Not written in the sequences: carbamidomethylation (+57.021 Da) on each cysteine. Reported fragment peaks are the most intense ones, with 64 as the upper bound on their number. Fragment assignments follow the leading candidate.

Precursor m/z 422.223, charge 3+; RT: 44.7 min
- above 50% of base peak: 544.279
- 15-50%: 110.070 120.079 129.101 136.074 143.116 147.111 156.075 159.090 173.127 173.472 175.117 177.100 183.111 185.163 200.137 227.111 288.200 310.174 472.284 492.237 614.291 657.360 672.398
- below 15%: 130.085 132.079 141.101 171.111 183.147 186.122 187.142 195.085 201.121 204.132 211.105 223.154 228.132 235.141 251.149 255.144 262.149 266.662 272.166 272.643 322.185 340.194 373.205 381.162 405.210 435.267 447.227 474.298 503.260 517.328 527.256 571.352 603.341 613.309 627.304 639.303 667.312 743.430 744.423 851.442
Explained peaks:
y1	175.117
y2	262.149
y4	447.227
y5	544.279
y5²⁺	272.643
y6	657.360
y8	851.442
b2	228.132
y5-NH3	527.256
b2-NH3	211.105
a2	200.137
internal WGH	381.162
immonium H	110.070
immonium W	159.090
Matches: {"LNWGHIPANSR": "very strong"}
Molecular formula: C56H85N19O15; Monoisotopic mass: 1263.6473 Da; Explained intensity: 27%; Species: Labeo rohita; Neutral mass: 1263.647 Da; Order not shown by the fragments: L1-N2, G4-H5, A8-N9

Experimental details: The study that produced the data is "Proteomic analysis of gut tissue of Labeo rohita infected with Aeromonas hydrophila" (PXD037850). Sample origin: Labeo rohita. Proteomic comparison of intestine tissue of Labeo rohita (rohu) infected with Aeromonas hydrophila versus PBS-injected controls, sampled 48 hours after challenge. Label-free discovery proteomics on four pooled samples per group, with targeted SRM validation. The sample: material: intestine tissue; treatment: vehicle (PBS injection); time: 48 hours post infection. Proteolysis was carried out with trypsin. Fragmentation: HCD; instrument: Orbitrap Fusion.